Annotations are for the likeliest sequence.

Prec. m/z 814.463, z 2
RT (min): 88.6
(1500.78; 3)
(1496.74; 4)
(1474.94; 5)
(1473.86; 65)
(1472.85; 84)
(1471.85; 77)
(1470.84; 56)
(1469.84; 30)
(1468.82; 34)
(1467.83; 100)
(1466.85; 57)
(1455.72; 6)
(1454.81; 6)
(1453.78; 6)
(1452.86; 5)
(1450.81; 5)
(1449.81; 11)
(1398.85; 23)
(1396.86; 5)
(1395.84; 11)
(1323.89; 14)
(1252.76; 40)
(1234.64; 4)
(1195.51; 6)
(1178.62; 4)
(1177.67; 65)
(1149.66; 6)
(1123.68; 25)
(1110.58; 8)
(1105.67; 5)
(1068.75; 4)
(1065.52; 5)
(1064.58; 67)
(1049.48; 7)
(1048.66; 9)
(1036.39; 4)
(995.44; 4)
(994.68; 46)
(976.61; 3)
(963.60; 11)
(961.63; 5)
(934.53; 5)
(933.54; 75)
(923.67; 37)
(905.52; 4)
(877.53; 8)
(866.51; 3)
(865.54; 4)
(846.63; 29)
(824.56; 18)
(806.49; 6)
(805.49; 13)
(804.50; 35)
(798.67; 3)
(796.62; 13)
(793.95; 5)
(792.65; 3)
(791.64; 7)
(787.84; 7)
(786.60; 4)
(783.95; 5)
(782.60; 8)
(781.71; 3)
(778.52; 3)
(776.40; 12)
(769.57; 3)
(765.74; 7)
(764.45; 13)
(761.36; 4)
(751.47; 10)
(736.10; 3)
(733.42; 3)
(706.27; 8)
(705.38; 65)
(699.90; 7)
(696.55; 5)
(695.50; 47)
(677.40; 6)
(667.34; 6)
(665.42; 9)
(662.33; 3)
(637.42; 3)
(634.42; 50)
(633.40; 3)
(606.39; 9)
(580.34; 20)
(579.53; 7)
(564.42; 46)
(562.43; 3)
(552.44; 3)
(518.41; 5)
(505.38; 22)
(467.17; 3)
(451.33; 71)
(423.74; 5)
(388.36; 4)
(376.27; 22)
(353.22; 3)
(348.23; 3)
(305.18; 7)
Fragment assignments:
| m/z | ion |
|---|---|
| 451.33 | y(1) +K[TMTpro] |
| 564.42 | y(2) +L |
| 695.50 | y(3) +M |
| 824.56 | y(4) +E |
| 923.67 | y(5) +V |
| 994.68 | y(6) +A |
| 1123.68 | y(7) +E |
| 562.43 | y(7)++ |
| 1252.76 | y(8) +E |
| 376.27 | b(1) +[TMTpro]-A |
| 505.38 | b(2) +E |
| 634.42 | b(3) +E |
| 705.38 | b(4) +A |
| 804.50 | b(5) +V |
| 933.54 | b(6) +E |
| 1064.58 | b(7) +M |
| 1177.67 | b(8) +L |
| 976.61 | y(6)-H2O |
| 1105.67 | y(7)-H2O |
| 1234.64 | y(8)-H2O |
| 348.23 | a(1) |
| 606.39 | a(3) |
| 1149.66 | a(8) |
| 696.55 | y(3) M+1 |
| 706.27 | b(4) M+1 |
| 934.53 | b(6) M+1 |
| 1065.52 | b(7) M+1 |
| 1178.62 | b(8) M+1 |
Putative peptide: [TMTpro]-AEEAVEMLK[TMTpro] [99%]
PTMs: a TMTpro tag on the N-terminus and a TMTpro tag on K9
Molecular formula: C59[13C]14H124N12[15N]4O22S
Calculated mass: 1626.9148 Da
Share of listed intensity explained: 46%
Backbone bonds with an ion: 8 of 8
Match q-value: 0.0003
Observed mass: 1626.911 Da

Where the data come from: In terms of species, the sample is from Homo sapiens. Sample details: strain: HEK293T; material: cell lysate, soluble fraction after heating; treatment: thermal gradient 42-62 °C (PISA); fraction: 2. The proteins underwent trypsin digestion. Fragmentation: CID; instrument: Orbitrap Eclipse. The fragment scans are low resolution (about ±0.5 m/z).